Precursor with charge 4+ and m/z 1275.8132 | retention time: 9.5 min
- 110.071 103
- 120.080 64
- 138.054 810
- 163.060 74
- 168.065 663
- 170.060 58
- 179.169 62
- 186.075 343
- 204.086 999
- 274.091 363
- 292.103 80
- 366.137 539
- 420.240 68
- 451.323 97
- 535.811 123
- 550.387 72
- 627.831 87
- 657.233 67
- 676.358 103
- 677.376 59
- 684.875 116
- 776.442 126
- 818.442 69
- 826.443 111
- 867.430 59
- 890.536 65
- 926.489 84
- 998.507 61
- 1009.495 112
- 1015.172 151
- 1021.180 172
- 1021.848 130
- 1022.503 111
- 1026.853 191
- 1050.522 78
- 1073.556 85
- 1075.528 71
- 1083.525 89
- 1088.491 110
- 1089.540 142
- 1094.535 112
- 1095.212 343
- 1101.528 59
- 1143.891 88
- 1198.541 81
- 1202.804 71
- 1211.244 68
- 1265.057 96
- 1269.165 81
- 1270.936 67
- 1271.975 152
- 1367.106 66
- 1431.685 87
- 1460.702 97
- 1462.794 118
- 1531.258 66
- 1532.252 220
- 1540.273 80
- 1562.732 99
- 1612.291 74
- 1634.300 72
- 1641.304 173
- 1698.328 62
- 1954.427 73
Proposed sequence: (+304.21)-DGSIVIHNLDYSDNGTFTC(+57.02)DVK(+304.21) carrying about 2020 Da of N-glycan of unsettled composition, taking the precursor as the M+2 isotope peak [90%]
Observed mass: 5099.224 Da
Peak identities:
204.086	HexNAc
138.054	HexNAc fragment
168.065	HexNAc-2H2O
366.137	HexHexNAc
186.075	HexNAc-H2O
1026.853	Y0 3+
1641.304	Y1 2+
776.442	b5
684.875	b10 2+
1094.535	Y1 3+
676.358	b10-NH3 2+
110.071	H immonium
1460.702	y10
451.323	y1
1265.057	b20 2+
1073.556	y6
926.489	y5
1198.541	b19-H2O 2+
550.387	y2
420.240	b1
120.080	F immonium
867.430	b13 2+
677.376	b4

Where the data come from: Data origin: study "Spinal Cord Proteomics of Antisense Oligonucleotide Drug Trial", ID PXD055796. Sample organism: Homo sapiens. Experimental condition: run type: fraction series; material: spinal cord tissue; extract: high-pH reversed-phase peptide fraction; fraction: 60. Protease used: trypsin. Fragment spectra were generated by HCD and measured on Orbitrap Astral.